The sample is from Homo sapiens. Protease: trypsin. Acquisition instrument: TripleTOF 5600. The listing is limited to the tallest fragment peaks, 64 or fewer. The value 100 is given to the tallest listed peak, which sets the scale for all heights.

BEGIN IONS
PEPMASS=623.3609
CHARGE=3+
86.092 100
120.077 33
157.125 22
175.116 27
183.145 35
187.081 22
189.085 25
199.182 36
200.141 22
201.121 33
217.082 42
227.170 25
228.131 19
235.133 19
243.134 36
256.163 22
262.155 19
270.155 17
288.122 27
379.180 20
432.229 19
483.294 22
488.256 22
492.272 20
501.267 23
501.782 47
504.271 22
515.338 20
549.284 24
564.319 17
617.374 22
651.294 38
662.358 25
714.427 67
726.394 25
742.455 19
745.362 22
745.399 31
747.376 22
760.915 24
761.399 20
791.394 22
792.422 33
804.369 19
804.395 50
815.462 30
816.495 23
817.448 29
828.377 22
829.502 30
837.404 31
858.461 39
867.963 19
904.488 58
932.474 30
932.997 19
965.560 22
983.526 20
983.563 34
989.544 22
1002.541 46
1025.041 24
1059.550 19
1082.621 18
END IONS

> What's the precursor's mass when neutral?
By the relation M = (m/z − 1.00728) × 3, M is 1867.061 Da.

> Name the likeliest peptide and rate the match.
NIGVVVVGFPATPIIESR, 99%

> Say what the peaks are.
y1	175.12
a2	200.14
b2	228.13
y2	262.16
b5	483.29
y9 2+	492.27
y4	504.27
y5	617.37
y6	714.43
y7	815.46
b10-NH3	965.56
y9	983.56

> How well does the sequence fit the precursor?
Compared with the calculated m/z (623.3595), the error amounts to +2.2 ppm.

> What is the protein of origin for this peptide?
Serine palmitoyltransferase 2 (SPTLC2, O15270), residues 490 to 507.

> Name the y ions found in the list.
y1, y2, y4, y5, y6, y7 and y9.